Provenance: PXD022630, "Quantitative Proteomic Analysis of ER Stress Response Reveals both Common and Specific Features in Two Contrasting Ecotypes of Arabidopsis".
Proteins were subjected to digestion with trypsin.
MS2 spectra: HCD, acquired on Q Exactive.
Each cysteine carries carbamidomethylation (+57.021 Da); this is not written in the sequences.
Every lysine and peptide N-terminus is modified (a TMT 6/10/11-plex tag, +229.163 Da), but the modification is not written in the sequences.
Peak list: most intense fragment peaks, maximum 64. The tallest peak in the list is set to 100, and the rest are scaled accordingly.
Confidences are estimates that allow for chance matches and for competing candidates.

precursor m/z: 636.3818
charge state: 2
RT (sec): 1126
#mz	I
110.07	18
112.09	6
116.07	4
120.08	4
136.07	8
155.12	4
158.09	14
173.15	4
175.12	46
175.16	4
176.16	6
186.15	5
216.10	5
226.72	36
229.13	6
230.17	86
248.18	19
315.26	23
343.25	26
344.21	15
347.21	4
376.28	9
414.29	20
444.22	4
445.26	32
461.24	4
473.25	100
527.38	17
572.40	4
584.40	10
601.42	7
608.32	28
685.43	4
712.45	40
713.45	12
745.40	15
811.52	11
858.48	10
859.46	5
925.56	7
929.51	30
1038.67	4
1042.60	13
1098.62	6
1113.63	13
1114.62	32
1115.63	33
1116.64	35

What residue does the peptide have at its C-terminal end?
R, arginine.

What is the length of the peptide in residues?
10 residues long.

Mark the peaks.
175.12: y1
347.21: y3
461.24: y4
745.40: y7
858.48: y8
929.51: y9
343.25: b1
414.29: b2
527.38: b3
584.40: b4
712.45: b5
811.52: b6
925.56: b7
158.09: y1-NH3
229.13: y2-NH3
444.22: y4-NH3
315.26: a1
112.09: imm R-NH3
230.17: intact tag
713.45: b5 isotope

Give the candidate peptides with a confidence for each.
1. LALGQVNTAR, probability 99%

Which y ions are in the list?
y1, y3, y4, y7, y8 and y9.